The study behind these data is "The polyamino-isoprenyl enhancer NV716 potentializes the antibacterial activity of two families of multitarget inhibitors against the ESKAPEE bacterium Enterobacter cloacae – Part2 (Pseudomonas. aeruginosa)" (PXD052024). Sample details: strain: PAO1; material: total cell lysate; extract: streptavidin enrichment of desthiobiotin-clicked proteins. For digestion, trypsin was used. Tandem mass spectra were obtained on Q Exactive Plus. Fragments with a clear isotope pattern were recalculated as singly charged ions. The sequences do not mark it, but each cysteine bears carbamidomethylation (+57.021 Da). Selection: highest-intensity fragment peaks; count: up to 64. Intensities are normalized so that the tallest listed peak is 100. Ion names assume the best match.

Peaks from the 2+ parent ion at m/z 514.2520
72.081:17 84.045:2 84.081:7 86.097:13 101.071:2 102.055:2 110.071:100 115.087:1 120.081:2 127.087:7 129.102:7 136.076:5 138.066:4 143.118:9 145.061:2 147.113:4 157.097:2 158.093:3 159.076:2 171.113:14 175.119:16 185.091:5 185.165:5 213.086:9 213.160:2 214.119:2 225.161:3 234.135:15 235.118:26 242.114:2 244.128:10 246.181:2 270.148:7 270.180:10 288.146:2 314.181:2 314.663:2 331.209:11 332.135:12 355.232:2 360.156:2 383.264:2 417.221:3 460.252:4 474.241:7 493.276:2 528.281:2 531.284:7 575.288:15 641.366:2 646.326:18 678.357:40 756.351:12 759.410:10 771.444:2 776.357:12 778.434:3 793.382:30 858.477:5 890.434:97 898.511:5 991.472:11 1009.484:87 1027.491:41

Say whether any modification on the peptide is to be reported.
No, there is none to report.

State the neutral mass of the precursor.
The value is 1026.489 Da, the product of (m/z − 1.00728) and 2.

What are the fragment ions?
ion	m/z
y(1)+	175.119
y(3)+	331.209
y(4)+	460.252
y(5)+	531.284
y(6)+	678.357
y(7)+	793.382
y(8)+	890.434
b(2)+	235.118
y(1)-NH3+	158.093
y(3)-NH3+	314.181
y(7)-NH3+	776.357
b(3)-H2O+	332.135
precursor+	1027.491
int. GV-CO	129.102
int. GV	157.097
int. PD-CO	185.091
int. PD	213.086
int. PDF	360.156
imm(V)	72.081
imm(E-H2O)	84.045
imm(E)	102.055
imm(H)	110.071
imm(F)	120.081

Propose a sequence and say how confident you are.
- HPDFAEGVR | very high

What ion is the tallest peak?
The signal at m/z 110.071 is annotated imm(H): the immonium ion of histidine.

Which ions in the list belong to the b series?
b2.